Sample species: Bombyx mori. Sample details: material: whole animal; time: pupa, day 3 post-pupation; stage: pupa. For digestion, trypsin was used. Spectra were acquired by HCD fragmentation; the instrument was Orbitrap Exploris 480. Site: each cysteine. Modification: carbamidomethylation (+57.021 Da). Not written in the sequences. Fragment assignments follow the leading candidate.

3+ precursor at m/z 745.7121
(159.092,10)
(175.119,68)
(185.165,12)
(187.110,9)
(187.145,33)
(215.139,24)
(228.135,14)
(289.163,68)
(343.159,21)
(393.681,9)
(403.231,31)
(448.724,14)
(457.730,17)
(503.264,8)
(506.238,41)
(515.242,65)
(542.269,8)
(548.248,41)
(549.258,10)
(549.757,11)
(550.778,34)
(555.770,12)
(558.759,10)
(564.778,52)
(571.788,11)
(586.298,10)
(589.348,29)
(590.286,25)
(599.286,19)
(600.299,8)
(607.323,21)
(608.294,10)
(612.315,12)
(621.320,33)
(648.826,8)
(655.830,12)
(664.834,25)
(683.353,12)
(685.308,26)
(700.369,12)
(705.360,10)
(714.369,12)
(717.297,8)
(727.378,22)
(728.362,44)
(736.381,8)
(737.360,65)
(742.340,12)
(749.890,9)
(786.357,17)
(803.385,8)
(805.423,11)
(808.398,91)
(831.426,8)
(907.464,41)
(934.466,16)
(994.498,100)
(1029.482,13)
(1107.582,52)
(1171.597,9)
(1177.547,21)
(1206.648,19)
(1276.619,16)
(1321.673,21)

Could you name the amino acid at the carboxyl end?
R, arginine.

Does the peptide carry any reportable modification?
Nope.

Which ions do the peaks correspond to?
ion	m/z
y1 +R	175.119
y2 +N	289.163
y4 +VD	503.264
y5 +S	590.286
y6 +F	737.360
y7 +A	808.398
y8 +V	907.464
y9 +S	994.498
y10 +L	1107.582
y11 +V	1206.648
y12 +D	1321.673
b4	548.248
b5 +H	685.308
b5^2	343.159
b6 +T	786.357
b6^2	393.681
b7^2 +K	457.730
b8 +D	1029.482
b8^2	515.242
b9^2 +V	564.778
b10^2 +L	621.320
b11^2 +S	664.834
b12^2 +V	714.369
b13^2 +A	749.890
b7-H2O^2	448.724
b8-H2O^2	506.238
b9-H2O^2	555.770
b10-H2O^2	612.315
b11-H2O^2	655.830
b12-H2O^2	705.360
SV internal	187.110

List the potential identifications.
RFEDHTKDVLSVAFSVDNR
Probability: 99%
Alternative assignments: none

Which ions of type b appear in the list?
b4, b5, b6, b7, b8, b9, b10, b11, b12 and b13.

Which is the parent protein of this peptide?
Small ribosomal subunit protein RACK1 (692968, Q2F5M4), residues 100 to 118 (not unique: other genes encoding it, 1).

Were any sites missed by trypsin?
Yes: after R1 and K7 (2 in all).

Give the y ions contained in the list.
y1, y2, y4, y5, y6, y7, y8, y9, y10, y11 and y12.